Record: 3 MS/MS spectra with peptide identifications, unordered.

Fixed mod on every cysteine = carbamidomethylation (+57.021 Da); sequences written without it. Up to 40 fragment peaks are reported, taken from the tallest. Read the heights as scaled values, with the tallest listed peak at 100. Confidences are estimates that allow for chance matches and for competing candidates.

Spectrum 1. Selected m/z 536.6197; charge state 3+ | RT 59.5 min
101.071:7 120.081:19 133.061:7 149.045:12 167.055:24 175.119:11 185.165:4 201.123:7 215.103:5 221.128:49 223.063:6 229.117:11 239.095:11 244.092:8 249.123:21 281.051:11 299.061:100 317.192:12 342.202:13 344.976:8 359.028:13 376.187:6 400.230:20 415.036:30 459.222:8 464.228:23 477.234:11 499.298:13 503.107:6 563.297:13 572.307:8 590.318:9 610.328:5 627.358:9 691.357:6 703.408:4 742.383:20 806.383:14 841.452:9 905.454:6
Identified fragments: Imm-Q = 101.071 | Imm-F = 120.081 | y1 = 175.119 | a2 = 221.128 | b2 = 249.123 | y3 = 317.192 | LDL internal = 342.202 | FLD internal = 376.187 | y4-CH4SO = 400.230 | b4-H2O = 459.222 | y4 = 464.228 | b4 = 477.234 | y5-CH4SO = 499.298 | y5 = 563.297 | b5-H2O = 572.307 | b5 = 590.318 | y6-CH4SO = 627.358 | y6 = 691.357 | b6 = 703.408 | y7-CH4SO = 742.383 | y7 = 806.383 | y8-CH4SO = 841.452 | y8 = 905.454
Ranked matches: {"TFLDLLVDQVM[Oxidation]AAR": "99%"}
Monoisotopic mass: 1606.8389 Da | Precursor neutral mass: 1606.837 Da | Order not fixed by the main ion series: T1-F2, L3-D4

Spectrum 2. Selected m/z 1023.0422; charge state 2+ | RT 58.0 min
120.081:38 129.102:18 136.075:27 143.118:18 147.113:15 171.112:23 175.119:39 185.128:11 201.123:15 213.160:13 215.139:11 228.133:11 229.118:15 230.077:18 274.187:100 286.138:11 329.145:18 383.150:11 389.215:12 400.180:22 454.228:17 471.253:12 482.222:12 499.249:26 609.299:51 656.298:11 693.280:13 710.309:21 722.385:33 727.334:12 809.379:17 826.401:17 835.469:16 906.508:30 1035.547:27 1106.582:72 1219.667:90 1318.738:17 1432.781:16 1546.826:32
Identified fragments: Imm-Y = 136.075 | a2 = 143.118 | b2 = 171.112 | y1 = 175.119 | IA internal = 185.128 | VI internal = 213.160 | DN internal = 230.077 | y2 = 274.187 | b3 = 286.138 | VDN internal = 329.145 | b4-NH3 = 383.150 | y3 = 389.215 | b4 = 400.180 | a5 = 471.253 | b5-NH3 = 482.222 | b5 = 499.249 | y5 = 609.299 | b7-NH3 = 710.309 | y6 = 722.385 | b7 = 727.334 | b8-NH3 = 809.379 | b8 = 826.401 | y7 = 835.469 | y8 = 906.508 | y9 = 1035.547 | y10 = 1106.582 | y11 = 1219.667 | y12 = 1318.738 | y13 = 1432.781 | y14 = 1546.826
Ranked matches: {"AVDNVNNVIAEALIGYDVR": "99%"}
Monoisotopic mass: 2044.0589 Da | Precursor neutral mass: 2044.070 Da | Order not fixed by the main ion series: A1-V2, G15-Y16

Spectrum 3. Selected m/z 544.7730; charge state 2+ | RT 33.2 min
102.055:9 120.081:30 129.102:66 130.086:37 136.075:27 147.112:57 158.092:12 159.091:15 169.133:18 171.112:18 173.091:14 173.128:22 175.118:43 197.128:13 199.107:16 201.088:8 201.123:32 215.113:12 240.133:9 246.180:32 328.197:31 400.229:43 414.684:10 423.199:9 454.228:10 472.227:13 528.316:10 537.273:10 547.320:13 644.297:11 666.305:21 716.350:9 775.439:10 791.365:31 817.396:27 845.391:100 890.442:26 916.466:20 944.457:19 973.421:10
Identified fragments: Imm-E = 102.055 | Imm-F = 120.081 | y1-NH3 = 158.092 | a2 = 171.112 | y1 = 175.118 | b2 = 199.107 | y2-NH3 = 215.113 | y4 = 400.229 | y6 = 644.297 | y7 = 791.365 | y8 = 890.442
Ranked matches: {"TPVFEDPAGR": "90%"}
Monoisotopic mass: 1087.5298 Da | Precursor neutral mass: 1087.531 Da | Order not fixed by the main ion series: T1-P2, E5-D6, P7-G9

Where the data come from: Experimental condition: organism: Homo sapiens; material: dental calculus; extract: EDTA demineralization, FASP tryptic digest. Proteins were proteolysed with trypsin. Data acquired on Q Exactive HF.